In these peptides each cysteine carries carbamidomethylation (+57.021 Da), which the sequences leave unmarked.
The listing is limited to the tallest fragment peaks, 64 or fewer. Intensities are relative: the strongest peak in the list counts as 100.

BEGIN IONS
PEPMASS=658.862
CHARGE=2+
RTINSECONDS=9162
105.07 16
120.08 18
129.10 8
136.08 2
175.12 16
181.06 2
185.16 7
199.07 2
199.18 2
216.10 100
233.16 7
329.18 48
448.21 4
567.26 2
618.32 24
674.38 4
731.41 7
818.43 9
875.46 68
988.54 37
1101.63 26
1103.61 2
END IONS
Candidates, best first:
  SQLLGSLGLSADR (99%)
Molecular formula: C55H97N17O20; Monoisotopic mass: 1315.7096 Da; Bond coverage: 7 of 12; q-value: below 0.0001; Source protein: Flagellar biosynthesis protein FlgN (PP_4396, Q88EQ7); Location: 61-73; Protein's organism: Pseudomonas putida; Precursor neutral mass: 1315.709 Da
Peak identities: b2 at 216.10 | y9 at 875.46 | b3 at 329.18 | y10 at 988.54 | y11 at 1101.63 | y6 at 618.32 | y1 at 175.12 | y8 at 818.43 | y4 at 448.21 | b2-NH3 at 199.07

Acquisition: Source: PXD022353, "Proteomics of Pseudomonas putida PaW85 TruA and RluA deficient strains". Sampled organism(s): Pseudomonas putida KT2440. The sample: strain: PaW85 (KT2440 isogenic); material: whole cells; genotype: wild type; medium: M9 glucose + casamino acids; time: mid-log phase. Enzyme used for proteolysis: trypsin. Tandem mass spectra were obtained on LTQ Orbitrap XL.